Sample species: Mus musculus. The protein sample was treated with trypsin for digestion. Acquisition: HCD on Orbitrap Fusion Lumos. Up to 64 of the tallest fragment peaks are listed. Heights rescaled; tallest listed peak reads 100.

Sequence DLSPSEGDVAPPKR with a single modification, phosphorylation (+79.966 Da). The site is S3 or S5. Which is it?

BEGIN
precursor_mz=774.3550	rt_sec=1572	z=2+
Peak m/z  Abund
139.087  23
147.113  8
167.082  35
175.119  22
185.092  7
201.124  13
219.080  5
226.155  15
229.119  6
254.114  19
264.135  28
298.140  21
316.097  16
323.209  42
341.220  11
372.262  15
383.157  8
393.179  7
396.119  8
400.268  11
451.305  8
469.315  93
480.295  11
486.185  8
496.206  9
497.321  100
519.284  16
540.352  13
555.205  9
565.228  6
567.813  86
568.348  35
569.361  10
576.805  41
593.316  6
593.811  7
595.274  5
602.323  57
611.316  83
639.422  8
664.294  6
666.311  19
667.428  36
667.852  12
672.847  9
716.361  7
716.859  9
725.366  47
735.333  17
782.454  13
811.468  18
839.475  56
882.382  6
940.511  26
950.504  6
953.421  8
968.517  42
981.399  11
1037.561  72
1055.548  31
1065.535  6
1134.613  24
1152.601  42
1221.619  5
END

S3 accounts for y11^2 at 576.805, y10 at 1055.548 and y11 at 1152.601, which S5 cannot do. The modification is assigned to S3: DLS[Phospho]PSEGDVAPPKR.

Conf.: 0.90
Fragment matches: internal-PS-H2O = 167.082, y1 = 175.119, internal-PS = 185.092, a2 = 201.124, internal-PK = 226.155, b2 = 229.119, b3-H3PO4 = 298.140, internal-PPK = 323.209, b3 = 396.119, y3 = 400.268, y4-NH3 = 480.295, internal-PSEGD = 486.185, y4 = 497.321, y11^2 = 576.805, y12-H3PO4^2 = 611.316, y6 = 667.428, y13-H3PO4^2 = 667.852, precursor-H3PO4^2 = 725.366, y7 = 782.454, y8 = 839.475, b9-H3PO4 = 882.382, y9-H2O = 950.504, b10-H3PO4 = 953.421, y9 = 968.517, y10 = 1055.548, y11 = 1152.601, y12-H3PO4 = 1221.619